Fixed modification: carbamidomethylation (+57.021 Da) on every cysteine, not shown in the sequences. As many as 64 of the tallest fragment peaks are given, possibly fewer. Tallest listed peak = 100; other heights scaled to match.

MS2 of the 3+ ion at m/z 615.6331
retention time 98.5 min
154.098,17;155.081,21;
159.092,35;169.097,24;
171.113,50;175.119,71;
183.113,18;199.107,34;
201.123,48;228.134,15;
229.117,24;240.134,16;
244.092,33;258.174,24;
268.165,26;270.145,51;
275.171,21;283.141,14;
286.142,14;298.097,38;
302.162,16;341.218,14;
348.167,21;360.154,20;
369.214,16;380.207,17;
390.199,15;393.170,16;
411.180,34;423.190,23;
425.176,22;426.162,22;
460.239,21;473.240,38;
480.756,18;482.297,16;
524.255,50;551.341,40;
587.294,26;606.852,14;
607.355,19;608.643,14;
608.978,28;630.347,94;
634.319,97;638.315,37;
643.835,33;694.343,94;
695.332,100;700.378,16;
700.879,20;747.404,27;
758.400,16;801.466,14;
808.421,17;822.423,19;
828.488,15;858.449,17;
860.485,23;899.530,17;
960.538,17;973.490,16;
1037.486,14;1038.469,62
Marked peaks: 423.19 y3 | 694.34 y6 | 1037.49 y9 | 298.10 b2 | 411.18 b3 | 524.26 b4 | 638.32 b5 | 695.33 b6 | 348.17 b6++ | 808.42 b7 | 1038.47 b9 | 460.24 y4-CH4SO | 630.35 y6-CH4SO | 973.49 y9-CH4SO | 393.17 b3-H2O | 286.14 GLD internal | 341.22 LLN internal
Putative peptide: HCLLNGLDDIGLTM[+15.9949]EK (confidence 99%)
PTMs: oxidation on M14
Theoretical neutral mass: 1843.8808 Da
Intensity explained: 35%
Cleavages seen: 9 of 15
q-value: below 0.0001
Measured neutral mass: 1843.877 Da
Stretches of unproven order: H1-C2, G11-T13, M14-K16

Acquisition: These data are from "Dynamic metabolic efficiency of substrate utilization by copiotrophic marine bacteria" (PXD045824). Species in the dataset: Alteromonas macleodii and Ruegeria pomeroyi DSS-3. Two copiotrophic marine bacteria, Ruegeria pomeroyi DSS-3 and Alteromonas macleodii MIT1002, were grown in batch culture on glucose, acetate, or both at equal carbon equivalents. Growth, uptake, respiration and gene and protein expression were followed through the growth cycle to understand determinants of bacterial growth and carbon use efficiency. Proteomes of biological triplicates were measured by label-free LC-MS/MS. Protease used: trypsin. Data acquired on Orbitrap Fusion.